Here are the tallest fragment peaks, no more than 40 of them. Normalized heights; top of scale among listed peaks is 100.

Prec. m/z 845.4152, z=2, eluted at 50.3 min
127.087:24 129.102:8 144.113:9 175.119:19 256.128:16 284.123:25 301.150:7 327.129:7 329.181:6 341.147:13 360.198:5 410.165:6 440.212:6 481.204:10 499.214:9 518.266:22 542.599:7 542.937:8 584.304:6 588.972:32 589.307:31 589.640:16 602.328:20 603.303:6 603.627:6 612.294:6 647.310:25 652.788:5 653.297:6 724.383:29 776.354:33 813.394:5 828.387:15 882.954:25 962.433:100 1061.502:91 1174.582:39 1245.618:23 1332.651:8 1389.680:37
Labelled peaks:
- 175.119: y1 +R
- 360.198: y3 +GQ
- 518.266: y5 +GT
- 647.310: y6 +E
- 776.354: y7 +E
- 962.433: y8 +W
- 1061.502: y9 +V
- 1174.582: y10 +I
- 1245.618: y11 +A
- 1332.651: y12 +S
- 1389.680: y13 +G
- 301.150: b2 +K(+43.01)E
- 284.123: b2-NH3
- 341.147: b3-NH3
- 499.214: b5-NH3
- 612.294: b6-NH3
- 144.113: a1
- 329.181: int(GSAI)
Likeliest peptide: K(+43.01)EGSAIVWEEGTGQR
Certainty: 80%
Alternatives: (+43.01)-KEGSAIVWEEGTGQR [10%]
The doubt is over which residue is modified.
Observed mass: 1688.816 Da

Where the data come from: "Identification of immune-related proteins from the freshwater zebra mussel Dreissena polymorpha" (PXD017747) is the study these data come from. Organism of origin: Dreissena polymorpha. The digest was prepared with trypsin. Spectra from Q Exactive HF.